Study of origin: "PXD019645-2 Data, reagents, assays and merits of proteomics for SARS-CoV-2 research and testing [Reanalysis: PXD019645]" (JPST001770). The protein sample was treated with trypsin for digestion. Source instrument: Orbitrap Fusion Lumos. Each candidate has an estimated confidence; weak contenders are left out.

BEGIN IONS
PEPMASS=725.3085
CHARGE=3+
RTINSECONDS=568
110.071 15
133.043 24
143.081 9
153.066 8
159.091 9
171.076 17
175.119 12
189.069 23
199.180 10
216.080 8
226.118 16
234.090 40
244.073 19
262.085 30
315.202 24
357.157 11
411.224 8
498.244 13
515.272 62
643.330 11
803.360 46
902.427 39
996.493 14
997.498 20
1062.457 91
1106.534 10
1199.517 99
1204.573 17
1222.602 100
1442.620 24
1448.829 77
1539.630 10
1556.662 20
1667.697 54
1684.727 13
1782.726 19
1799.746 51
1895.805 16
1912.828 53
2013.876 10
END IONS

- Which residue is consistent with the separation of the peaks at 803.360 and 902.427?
  The residue matching the gap of 99.067 is valine (V), residue mass 99.068.

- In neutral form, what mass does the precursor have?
  (m/z − 1.00728) × 3 = 2172.904 Da.

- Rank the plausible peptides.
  {"C(+57.02)TLDQNGWHC(+57.02)VC(+57.02)QPGWR": "99%"}

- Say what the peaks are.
  175.119 y1
515.272 y4
643.330 y5
803.360 y6
902.427 y7
1062.457 y8
1199.517 y9
1442.620 y11
1556.662 y12
1684.727 y13
1799.746 y14
1912.828 y15
2013.876 y16
262.085 b2
498.244 y4-17
1539.630 y12-17
1667.697 y13-17
1782.726 y14-17
1895.805 y15-17
244.073 b2-18
357.157 b3-18
133.043 a1
234.090 a2
226.118 int(QP)
110.071 H immonium
159.091 W immonium

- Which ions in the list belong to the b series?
  b2.

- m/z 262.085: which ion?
  m/z 262.085 represents b2, namely the first 2 residues (CT), charge 1+.

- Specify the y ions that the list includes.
  y1, y4, y5, y6, y7, y8, y9, y11, y12, y13, y14, y15 and y16.

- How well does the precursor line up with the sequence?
  Using the theoretical m/z of 725.3086, one obtains an error of -0.2 ppm.